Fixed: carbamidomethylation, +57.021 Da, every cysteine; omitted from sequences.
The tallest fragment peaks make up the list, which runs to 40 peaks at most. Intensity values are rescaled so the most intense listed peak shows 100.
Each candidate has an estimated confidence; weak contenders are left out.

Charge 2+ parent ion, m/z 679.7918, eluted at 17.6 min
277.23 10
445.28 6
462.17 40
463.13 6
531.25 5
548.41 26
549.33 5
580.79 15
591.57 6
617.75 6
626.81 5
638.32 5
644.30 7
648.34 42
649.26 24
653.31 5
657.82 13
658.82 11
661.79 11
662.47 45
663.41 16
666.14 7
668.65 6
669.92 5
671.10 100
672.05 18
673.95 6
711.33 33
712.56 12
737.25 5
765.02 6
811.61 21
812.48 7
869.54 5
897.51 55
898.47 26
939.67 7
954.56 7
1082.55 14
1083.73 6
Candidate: AYGQQYWGQSGN - 0.99
Molecular formula: C60H79N17O20; Precursor error: +0.2 ppm; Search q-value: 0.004; Measured neutral mass: 1357.569 Da; Stretches of unproven order: A1-Q4, S10-N12
Peak labels:
* 671.10 = p-18^2
* 897.51 = b7
* 648.34 = y6
* 462.17 = y5
* 711.33 = b6
* 898.47 = b7 13C
* 548.41 = b5
* 811.61 = y7
* 1082.55 = b9
* 277.23 = y3
* 812.48 = y7 13C
* 954.56 = b8
* 939.67 = y8
* 1083.73 = b9 13C
* 445.28 = y5-17
* 463.13 = y5 13C
* 549.33 = b5 13C
* 869.54 = a7
* 531.25 = b5-17

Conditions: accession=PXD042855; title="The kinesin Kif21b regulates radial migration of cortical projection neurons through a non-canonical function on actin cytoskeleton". Organism of origin: Mus musculus. Recorded for this sample: material: brain cortex; time: embryonic day 18. The digesting enzyme was trypsin. Acquired on Orbitrap Exploris 480 with CID. Expect fragment mass errors of up to 0.5 m/z.